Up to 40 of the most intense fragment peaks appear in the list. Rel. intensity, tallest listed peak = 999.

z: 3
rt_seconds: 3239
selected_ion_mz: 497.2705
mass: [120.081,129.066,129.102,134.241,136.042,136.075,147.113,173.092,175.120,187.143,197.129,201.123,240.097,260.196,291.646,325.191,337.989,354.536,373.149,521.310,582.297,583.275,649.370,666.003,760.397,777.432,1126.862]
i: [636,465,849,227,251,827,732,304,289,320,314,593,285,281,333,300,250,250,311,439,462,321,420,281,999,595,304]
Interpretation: QLEQTLQQFNIK
Probability: 90%
Cleavages seen: 5 of 11
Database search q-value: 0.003
Observed mass: 1488.790 Da
Order not fixed by the main ion series: Q1-L6, F9-N10
Fragment ions:
immonium F 120.081
y1-H2O 129.102
y1 147.113
y2 260.196
y5^2 325.191
y4 521.310
b5-H2O 582.297
b5-NH3 583.275
y5 649.370
y6-NH3 760.397
y6 777.432

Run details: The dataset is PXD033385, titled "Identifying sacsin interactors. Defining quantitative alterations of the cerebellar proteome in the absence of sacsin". The study's record names Homo sapiens and Mus musculus. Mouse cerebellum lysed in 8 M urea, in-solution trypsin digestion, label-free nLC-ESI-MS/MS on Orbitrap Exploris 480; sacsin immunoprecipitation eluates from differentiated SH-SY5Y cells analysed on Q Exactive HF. Conditions of this sample: strain: C57BL/6; material: cerebellum; genotype: wild type; extract: whole tissue lysate (8 M urea); method: Orbitrap Exploris 480. Cleaved with trypsin. The peptide ions were fragmented by HCD.